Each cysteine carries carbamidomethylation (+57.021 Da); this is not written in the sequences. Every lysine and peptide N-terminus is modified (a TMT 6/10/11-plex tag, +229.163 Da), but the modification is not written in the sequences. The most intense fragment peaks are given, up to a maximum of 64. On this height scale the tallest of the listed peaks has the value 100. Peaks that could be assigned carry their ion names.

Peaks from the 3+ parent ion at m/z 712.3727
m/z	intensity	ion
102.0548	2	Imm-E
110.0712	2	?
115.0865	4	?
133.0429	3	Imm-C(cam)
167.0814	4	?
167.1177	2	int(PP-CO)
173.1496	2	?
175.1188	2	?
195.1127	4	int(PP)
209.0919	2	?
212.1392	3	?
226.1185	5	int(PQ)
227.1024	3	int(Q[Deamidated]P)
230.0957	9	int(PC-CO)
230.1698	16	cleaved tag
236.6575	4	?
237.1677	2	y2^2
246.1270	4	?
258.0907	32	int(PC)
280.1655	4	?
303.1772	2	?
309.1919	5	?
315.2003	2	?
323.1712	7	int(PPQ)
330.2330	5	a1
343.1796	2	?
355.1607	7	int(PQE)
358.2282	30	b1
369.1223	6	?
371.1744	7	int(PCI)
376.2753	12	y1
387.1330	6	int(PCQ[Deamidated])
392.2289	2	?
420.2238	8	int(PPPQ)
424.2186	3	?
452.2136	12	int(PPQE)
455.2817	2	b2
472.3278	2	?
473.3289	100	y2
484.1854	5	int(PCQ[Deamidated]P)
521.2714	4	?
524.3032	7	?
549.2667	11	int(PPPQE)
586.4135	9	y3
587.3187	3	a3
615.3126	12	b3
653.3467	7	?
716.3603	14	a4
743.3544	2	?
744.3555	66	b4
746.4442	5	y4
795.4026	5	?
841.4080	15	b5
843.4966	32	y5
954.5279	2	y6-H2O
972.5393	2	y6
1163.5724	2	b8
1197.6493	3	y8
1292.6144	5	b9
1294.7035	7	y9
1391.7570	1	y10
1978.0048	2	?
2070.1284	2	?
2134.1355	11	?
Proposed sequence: QPCQ[Deamidated]PPPQEPCIPK - 0.99
Formula: C88[13C]8H153N21[15N]2O27S2
Theoretical neutral mass: 2134.0957 Da
Precursor error: +0.3 ppm
Backbone bonds with an ion: 12 of 13
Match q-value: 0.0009

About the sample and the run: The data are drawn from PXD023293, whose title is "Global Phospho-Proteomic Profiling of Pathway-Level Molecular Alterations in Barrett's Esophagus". In terms of species, the sample is from Homo sapiens. Sample details: material: esophageal biopsy; multiplexed: Barrett's esophagus, paired adjacent normal and non-Barrett's control biopsies. Digest: trypsin. Source instrument: Q Exactive HF-X. Peaks come from MaxQuant's processed lists, in which most multiply charged fragments are given as 1+.